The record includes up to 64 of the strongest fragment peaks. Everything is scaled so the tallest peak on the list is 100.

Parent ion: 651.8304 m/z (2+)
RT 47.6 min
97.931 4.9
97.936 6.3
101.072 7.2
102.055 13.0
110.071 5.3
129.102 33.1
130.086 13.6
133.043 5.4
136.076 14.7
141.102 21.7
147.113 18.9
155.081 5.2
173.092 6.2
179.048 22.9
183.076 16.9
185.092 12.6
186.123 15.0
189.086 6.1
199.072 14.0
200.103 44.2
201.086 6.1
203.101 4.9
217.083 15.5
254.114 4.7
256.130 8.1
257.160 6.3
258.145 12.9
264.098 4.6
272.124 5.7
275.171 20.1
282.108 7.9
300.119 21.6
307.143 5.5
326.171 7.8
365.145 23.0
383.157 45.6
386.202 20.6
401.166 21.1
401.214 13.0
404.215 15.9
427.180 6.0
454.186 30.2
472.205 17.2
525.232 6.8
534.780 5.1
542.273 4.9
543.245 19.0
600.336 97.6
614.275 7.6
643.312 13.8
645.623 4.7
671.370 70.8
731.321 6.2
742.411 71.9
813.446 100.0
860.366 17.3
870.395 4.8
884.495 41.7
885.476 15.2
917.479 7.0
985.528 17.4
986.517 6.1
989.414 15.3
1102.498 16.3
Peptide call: ESTTAAAAPVEQK
Estimated probability: 99%
PTMs: none; Chemical formula: C54H91N15O22; Theoretical neutral mass: 1301.6463 Da; Precursor mass error: -0.0 ppm; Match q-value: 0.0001; Protein: Polyadenylate-binding protein (NEMVEDRAFT_v1g230864, A7SSV8); Taxon: Nematostella vectensis; Order not shown by the fragments: E1-S2, P9-V10
Peak annotations:
97.931 4.9 (n/a)
97.936 6.3 (n/a)
101.072 7.2 (imm. Q)
102.055 13.0 (a1)
110.071 5.3 (n/a)
129.102 33.1 (y1-H2O)
130.086 13.6 (y1-NH3)
133.043 5.4 (n/a)
136.076 14.7 (n/a)
141.102 21.7 (n/a)
147.113 18.9 (y1)
155.081 5.2 (int. TA-H2O)
173.092 6.2 (int. TA)
179.048 22.9 (n/a)
183.076 16.9 (n/a)
185.092 12.6 (int. TT-H2O)
186.123 15.0 (n/a)
189.086 6.1 (a2)
199.072 14.0 (b2-H2O)
200.103 44.2 (n/a)
201.086 6.1 (n/a)
203.101 4.9 (int. TT)
217.083 15.5 (b2)
254.114 4.7 (n/a)
256.130 8.1 (n/a)
257.160 6.3 (y2-H2O)
258.145 12.9 (y2-NH3)
264.098 4.6 (n/a)
272.124 5.7 (n/a)
275.171 20.1 (y2)
282.108 7.9 (n/a)
300.119 21.6 (b3-H2O)
307.143 5.5 (n/a)
326.171 7.8 (int. PVE)
365.145 23.0 (n/a)
383.157 45.6 (n/a)
386.202 20.6 (y3-H2O)
401.166 21.1 (b4-H2O)
401.214 13.0 (n/a)
404.215 15.9 (y3)
427.180 6.0 (n/a)
454.186 30.2 (n/a)
472.205 17.2 (b5-H2O)
525.232 6.8 (n/a)
534.780 5.1 (n/a)
542.273 4.9 (n/a)
543.245 19.0 (b6-H2O)
600.336 97.6 (y5)
614.275 7.6 (b7-H2O)
643.312 13.8 (prec-NH3++)
645.623 4.7 (n/a)
671.370 70.8 (y6)
731.321 6.2 (n/a)
742.411 71.9 (y7)
813.446 100.0 (y8)
860.366 17.3 (n/a)
870.395 4.8 (n/a)
884.495 41.7 (y9)
885.476 15.2 (n/a)
917.479 7.0 (n/a)
985.528 17.4 (y10)
986.517 6.1 (n/a)
989.414 15.3 (n/a)
1102.498 16.3 (n/a)

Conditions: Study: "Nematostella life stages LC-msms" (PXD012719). Biological source: Nematostella vectensis. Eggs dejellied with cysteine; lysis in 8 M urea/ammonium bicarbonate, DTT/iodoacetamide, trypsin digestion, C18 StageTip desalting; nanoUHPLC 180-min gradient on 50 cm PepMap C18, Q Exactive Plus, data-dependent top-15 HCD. Enzyme used for proteolysis: trypsin. Which fragmentation method? HCD.